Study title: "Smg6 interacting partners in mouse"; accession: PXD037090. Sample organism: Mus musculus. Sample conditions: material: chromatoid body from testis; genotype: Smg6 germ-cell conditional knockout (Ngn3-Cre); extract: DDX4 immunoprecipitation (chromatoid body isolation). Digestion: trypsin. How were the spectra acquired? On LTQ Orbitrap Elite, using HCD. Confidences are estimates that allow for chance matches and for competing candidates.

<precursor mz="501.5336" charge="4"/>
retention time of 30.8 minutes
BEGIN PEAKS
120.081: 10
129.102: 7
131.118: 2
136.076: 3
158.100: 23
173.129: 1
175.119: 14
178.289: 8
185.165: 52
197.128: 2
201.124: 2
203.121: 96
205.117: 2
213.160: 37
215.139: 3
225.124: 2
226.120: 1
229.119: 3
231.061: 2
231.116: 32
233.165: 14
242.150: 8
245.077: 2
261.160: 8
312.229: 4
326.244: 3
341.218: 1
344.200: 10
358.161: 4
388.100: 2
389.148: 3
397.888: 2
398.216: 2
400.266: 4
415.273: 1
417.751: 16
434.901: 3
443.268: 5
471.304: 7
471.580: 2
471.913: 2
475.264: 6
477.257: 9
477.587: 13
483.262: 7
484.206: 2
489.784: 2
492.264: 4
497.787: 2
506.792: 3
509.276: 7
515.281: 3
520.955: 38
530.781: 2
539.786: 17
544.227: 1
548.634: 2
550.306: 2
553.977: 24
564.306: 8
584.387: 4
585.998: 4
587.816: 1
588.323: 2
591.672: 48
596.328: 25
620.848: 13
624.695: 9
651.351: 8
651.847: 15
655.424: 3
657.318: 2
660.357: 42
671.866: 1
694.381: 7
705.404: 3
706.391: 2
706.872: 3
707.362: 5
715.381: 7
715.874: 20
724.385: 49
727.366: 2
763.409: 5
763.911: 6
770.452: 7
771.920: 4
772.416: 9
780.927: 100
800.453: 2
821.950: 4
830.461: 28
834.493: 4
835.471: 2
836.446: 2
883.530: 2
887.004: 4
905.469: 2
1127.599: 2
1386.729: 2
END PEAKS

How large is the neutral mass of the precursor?
Evaluating 4 × (m/z − 1.00728) gives 2002.105 Da.

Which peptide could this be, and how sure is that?
1. MVLVLQQLEDKFLRDR	99%

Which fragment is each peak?
175.12 y1, 834.49 y6, 417.75 y6++, 475.26 y7++, 539.79 y8++, 596.33 y9++, 397.89 y9+++, 660.36 y10++, 724.39 y11++, 483.26 y11+++, 780.93 y12++, 520.96 y12+++, 830.46 y13++, 553.98 y13+++, 887.00 y14++, 591.67 y14+++, 624.70 y15+++, 231.12 b2, 344.20 b3, 443.27 b4, 530.78 y8-H2O++, 587.82 y9-NH3++, 651.35 y10-H2O++, 651.85 y10-NH3++, 715.38 y11-H2O++, 715.87 y11-NH3++, 771.92 y12-H2O++, 772.42 y12-NH3++, 821.95 y13-NH3++, 203.12 a2, 415.27 a4, 185.17 int VL-CO, 213.16 int VL, 233.17 int FL-CO, 242.15 int LQ, 245.08 int ED, 261.16 int FL, 312.23 int VLV, 326.24 int LVL, 341.22 int VLQ, 358.16 int LED, 120.08 immonium F

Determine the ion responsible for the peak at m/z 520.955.
Assignment for m/z 520.955: y12+++, i.e. the last 12 residues (LQQLEDKFLRDR), charge 3+.

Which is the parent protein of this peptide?
Glutathione S-transferase theta-2 (Gstt2, Q61133), residues 139 to 154.